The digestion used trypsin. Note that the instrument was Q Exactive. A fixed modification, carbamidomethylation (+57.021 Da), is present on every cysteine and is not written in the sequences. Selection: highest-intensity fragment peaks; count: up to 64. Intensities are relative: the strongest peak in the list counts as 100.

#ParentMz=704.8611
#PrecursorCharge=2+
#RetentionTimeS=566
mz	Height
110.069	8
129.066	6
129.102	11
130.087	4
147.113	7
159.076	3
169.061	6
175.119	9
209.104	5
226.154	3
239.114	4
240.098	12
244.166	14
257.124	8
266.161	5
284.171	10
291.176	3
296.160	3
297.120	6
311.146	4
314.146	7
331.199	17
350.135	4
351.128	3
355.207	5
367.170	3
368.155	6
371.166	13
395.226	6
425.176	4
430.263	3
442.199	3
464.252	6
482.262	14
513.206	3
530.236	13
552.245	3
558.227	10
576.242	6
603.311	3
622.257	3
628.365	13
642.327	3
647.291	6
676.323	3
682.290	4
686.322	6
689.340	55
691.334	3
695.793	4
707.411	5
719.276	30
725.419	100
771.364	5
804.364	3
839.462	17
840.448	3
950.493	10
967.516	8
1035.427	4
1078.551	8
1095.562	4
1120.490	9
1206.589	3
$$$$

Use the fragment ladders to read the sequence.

The 2+ precursor ion, m/z 704.8611, has neutral mass 1407.708 Da.

Reading from the C-terminal end, the y series starts at water plus a proton (19.018):
y1 147.113: +128.095 = K
y2 244.166: +97.053 = P
y3 331.199: +87.033 = S
y4 430.263: +99.064 = V
y6 628.365: +198.102 = maybe P + T; order not shown
y7 725.419: +97.054 = P
y8 839.462: +114.043 = N
y9 967.516: +128.054 = Q
Remainder from the last y ion to MH+: 441.20 = a stretch of undetermined residues

b-ion ladder, read starting at the N-terminus, from a single proton (1.007):
b(n) 314.146: +313.139 = a stretch of undetermined residues
b(n) 442.199: +128.053 = Q

Together the steps give <gap 313.139>QQNP<gap 198.102>VSPK, with each open stretch written as its mass.

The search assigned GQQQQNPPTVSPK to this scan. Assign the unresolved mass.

The gap of 313.139 is GQQ, calculated 313.139.
The gap of 198.102 is PT, calculated 198.100.
Its calculated mass is 1407.711 Da, and the precursor gives 1407.708.

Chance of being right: 99%
Ion assignments:
147.113: y1
244.166: y2
331.199: y3
430.263: y4
628.365: y6
725.419: y7
839.462: y8
967.516: y9
314.146: b3
442.199: b4
129.102: y1-18
130.087: y1-17
226.154: y2-18
707.411: y7-18
950.493: y9-17
1078.551: y10-17
603.311: y11-18^2
169.061: b2-17
297.120: b3-17
425.176: b4-17
552.245: b5-18
257.124: int(QQ)
296.160: int(PPT)
371.166: int(QQN)
395.226: int(PPTV)
482.262: int(PPTVS)